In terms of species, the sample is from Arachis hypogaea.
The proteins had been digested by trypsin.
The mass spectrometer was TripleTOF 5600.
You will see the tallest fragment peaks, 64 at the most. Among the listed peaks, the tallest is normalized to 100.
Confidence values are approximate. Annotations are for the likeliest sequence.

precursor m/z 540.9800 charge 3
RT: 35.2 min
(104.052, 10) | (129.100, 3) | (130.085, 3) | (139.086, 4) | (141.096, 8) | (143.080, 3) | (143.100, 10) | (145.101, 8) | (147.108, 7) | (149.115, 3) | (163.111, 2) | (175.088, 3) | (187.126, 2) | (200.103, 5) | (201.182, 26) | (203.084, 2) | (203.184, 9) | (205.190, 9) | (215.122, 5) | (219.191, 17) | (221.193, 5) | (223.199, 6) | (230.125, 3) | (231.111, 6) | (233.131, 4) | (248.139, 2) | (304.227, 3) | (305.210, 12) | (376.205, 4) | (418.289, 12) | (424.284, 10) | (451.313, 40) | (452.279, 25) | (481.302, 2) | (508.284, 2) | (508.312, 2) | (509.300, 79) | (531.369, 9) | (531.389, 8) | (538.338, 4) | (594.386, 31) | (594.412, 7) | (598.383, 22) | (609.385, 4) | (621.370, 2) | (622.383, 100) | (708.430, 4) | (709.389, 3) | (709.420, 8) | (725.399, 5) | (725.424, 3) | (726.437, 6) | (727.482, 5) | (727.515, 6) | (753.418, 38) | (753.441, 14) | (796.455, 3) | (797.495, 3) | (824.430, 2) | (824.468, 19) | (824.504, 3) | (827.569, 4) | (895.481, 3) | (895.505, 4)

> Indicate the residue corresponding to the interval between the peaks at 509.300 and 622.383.
The distance between the peaks is 113.083, which fits the residue mass of leucine or isoleucine (L/I), 113.084.

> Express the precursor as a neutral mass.
1619.918 Da, obtained as 3 × (m/z − 1.00728).

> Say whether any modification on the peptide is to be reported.
Yes, it bears an iTRAQ 8-plex tag on the N-terminus and an iTRAQ 8-plex tag on K9.

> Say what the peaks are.
y1+ +K[iTRAQ8plex]: 451.313
y2+ +F: 598.383
y3+ +Q: 726.437
y4+ +A: 797.495
b1+ +[iTRAQ8plex]-F: 452.279
b2+ +G: 509.300
b3+ +L: 622.383
b4+ +M: 753.418
b5+ +A: 824.468
b6+ +A: 895.505
y3-H2O+: 708.430
y3-NH3+: 709.420
a1+: 424.284
a2+: 481.302
a3+: 594.386
a4+: 725.424
int AA: 143.080
int MA-CO: 175.088
int AQ: 200.103
int MA: 203.084
Imm-M: 104.052
tag ion: 305.210

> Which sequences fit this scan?
[iTRAQ8plex]-FGLMAAQFK[iTRAQ8plex], confident, 99%

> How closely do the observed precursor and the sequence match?
Theoretical m/z = 540.9846, thus error = -8.5 ppm.

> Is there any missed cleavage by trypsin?
The peptide contains none.

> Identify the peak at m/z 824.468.
The ion b5+ gives the peak at m/z 824.468; it corresponds to the first 5 residues (FGLMA), charge 1+.

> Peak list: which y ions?
y1, y2, y3 and y4.